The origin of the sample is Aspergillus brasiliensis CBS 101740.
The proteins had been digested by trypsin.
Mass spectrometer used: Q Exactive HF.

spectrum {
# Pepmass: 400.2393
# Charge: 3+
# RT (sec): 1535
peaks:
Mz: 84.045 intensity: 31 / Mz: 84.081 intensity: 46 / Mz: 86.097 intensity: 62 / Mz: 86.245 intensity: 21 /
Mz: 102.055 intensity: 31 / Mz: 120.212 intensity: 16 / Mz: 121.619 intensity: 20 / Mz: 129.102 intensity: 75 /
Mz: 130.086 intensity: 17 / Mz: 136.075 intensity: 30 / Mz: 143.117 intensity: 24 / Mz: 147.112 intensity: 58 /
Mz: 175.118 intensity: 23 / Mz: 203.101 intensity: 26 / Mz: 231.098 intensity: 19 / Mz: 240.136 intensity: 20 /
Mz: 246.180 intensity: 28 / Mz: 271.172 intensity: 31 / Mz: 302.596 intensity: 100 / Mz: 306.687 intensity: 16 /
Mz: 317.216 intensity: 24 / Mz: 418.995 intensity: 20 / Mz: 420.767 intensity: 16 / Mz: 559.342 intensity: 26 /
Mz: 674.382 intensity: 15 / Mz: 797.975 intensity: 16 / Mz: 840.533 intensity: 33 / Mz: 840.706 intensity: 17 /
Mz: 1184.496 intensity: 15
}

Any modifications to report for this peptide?
No.

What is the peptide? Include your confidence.
TEKPIAELAVK
Confidence in the match: 99%

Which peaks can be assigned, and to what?
84.045 imm E-H2O | 84.081 imm K-NH3 | 86.097 imm L/I | 102.055 imm E | 129.102 y1-H2O | 130.086 y1-NH3 | 147.112 y1 | 203.101 a2 | 231.098 b2 | 246.180 y2 | 271.172 y5-H2O++ | 306.687 y6-H2O++ | 317.216 y3 | 420.767 y8++ | 559.342 y5 | 840.533 y8

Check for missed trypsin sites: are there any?
None were missed.